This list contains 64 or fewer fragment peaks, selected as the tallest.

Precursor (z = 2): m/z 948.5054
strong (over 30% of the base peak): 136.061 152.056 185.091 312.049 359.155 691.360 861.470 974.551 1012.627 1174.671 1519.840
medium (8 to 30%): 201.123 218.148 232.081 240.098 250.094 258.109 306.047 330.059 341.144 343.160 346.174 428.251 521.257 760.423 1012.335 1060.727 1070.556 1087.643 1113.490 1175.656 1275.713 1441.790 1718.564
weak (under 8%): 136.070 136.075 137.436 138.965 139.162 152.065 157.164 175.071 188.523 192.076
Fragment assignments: 175.071: b2, 201.123: y2-NH3, 218.148: y2, 258.109: b3-H2O, 346.174: internal-TPF, 359.155: b4-H2O, 521.257: y5, 691.360: y7, 760.423: y15^2+, 861.470: y9, 974.551: y10, 1087.643: y11, 1174.671: y12, 1275.713: y13, 1519.840: y15
Putative IDs:
* SSTTPFTSLLGLGISTDAK [0.99]
PTMs: none; Theoretical neutral mass: 1894.9888 Da; Matched intensity: 45%; Protein match: Zinc metalloprotease (CCNA_03619, A0A0H3CCN8); Neutral mass: 1894.996 Da

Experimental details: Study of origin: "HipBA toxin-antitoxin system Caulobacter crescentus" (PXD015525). The biological material was derived from Caulobacter vibrioides NA1000. Cells lysed by pressure disruption, TCA/acetone protein precipitation, Lys-C/trypsin digestion, SCX fractionation, Fe-IMAC phosphopeptide enrichment; nano-LC C18 reversed phase, Q Exactive data-dependent MS/MS, positive mode. Experimental condition: strain: NA1000; material: cells; genotype: wild type; time: exponential phase; medium: PYE; extract: SCX fraction, IMAC phosphopeptide enrichment. Protein digestion was performed with trypsin. Note that the data were acquired on Q Exactive with HCD fragmentation.